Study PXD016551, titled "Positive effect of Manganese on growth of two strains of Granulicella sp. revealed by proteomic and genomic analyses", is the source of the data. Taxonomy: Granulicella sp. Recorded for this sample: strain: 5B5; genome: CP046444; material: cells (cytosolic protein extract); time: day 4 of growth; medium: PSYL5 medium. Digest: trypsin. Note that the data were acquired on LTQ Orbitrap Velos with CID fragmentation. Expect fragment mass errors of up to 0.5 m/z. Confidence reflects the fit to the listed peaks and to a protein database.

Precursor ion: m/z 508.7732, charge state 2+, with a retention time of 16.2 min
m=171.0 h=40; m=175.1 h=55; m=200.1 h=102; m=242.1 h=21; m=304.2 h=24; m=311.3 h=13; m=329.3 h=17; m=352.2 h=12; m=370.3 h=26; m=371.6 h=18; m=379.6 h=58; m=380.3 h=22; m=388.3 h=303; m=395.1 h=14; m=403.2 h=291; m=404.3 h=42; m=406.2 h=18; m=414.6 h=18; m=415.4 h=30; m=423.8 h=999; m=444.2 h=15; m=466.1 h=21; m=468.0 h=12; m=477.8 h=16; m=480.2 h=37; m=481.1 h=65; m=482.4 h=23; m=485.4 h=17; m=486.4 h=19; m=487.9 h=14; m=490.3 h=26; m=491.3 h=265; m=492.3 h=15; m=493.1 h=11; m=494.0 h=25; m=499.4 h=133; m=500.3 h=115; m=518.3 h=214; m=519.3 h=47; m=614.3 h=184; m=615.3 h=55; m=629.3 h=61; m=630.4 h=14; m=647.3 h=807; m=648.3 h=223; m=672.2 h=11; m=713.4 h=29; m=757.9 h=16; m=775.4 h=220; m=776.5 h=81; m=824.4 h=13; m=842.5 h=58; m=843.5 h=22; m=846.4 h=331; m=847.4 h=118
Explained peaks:
171.0  b(2)
175.1  y(1)
242.1  b(3)
304.2  y(2)
370.3  b(4)
388.3  y(6)²⁺
403.2  y(3)
404.3  y(3) isotope
423.8  y(7)²⁺
480.2  y(8)²⁺
482.4  b(5)-NH3
518.3  y(4)
519.3  y(4) isotope
614.3  b(6)
615.3  b(6) isotope
629.3  y(5)-H2O
630.4  y(5)-H2O isotope
647.3  y(5)
648.3  y(5) isotope
713.4  b(7)
775.4  y(6)
776.5  y(6) isotope
842.5  b(8)
843.5  b(8) isotope
846.4  y(7)
847.4  y(7) isotope
Leading candidate: GIAKEDVER
Estimated probability: 0.99
Other contenders: nothing close
Modified residues: none; Formula: C42H73N13O16; Calculated monoisotopic mass: 1015.5298 Da; Precursor error: +2.0 ppm; Intensity explained: 79%; Bond coverage: 8 of 8; Precursor neutral mass: 1015.532 Da